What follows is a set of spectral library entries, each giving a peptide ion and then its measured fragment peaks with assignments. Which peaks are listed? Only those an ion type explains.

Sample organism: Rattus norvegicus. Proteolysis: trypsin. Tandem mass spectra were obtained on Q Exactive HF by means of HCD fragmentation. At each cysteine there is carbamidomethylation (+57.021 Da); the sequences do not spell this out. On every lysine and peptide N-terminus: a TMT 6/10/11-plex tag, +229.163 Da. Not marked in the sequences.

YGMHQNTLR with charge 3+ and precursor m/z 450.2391
101.0716 84 imm(Q)
110.0717 999 imm(H)
112.0873 46 imm(R-NH3)
136.0757 174 imm(Y)
158.0927 81 y1-NH3
175.1190 357 y1
230.1700 362 cleaved tag
288.2034 42 y2
384.7088 45 y6++
389.2531 48 y3
393.2320 40 b1
423.7156 50 b5++
444.5611 45 p-NH3+++
503.2931 169 y4
553.3033 174 a3
581.2958 358 b3
631.3519 207 y5
718.3564 63 b4
Assignment confidence: 99%

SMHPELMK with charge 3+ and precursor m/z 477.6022
104.0534 100 imm(M)
110.0717 761 imm(H)
230.1705 546 cleaved tag
293.1557 63 b3++
317.2032 126 b1
340.1880 78 int. PEL
376.2759 999 y1
406.2032 94 b5++
420.2468 72 a2
423.7527 68 y5++
448.2457 378 b2
507.3171 388 y2
557.3068 235 a3
585.3029 443 b3
620.4031 341 y3
749.4428 162 y4
846.4951 76 y5
Assignment confidence: 99%

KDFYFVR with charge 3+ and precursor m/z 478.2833
120.0811 665 imm(F)
136.0758 343 imm(Y)
158.0926 128 y1-NH3
175.1192 648 y1
230.1706 999 cleaved tag
292.6656 126 y4++
351.7312 456 b2++
425.2666 119 b3++
506.7993 304 b4++
580.3322 323 b5++
584.3231 204 y4
629.8651 147 b6++
Assignment confidence: 95%

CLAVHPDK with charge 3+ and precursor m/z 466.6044
110.0717 999 imm(H)
185.0922 256 int. PD-CO
213.0869 35 int. PD
230.1705 326 cleaved tag
294.6815 186 y3++
354.2056 175 y4-H2O++
363.2097 43 y4++
376.2759 782 y1
390.2022 50 b1
405.7284 41 b5++
491.3035 202 y2
503.2845 100 b2
574.3226 449 b3
588.3559 594 y3
673.3913 517 b4
810.4473 42 b5
Assignment confidence: 99%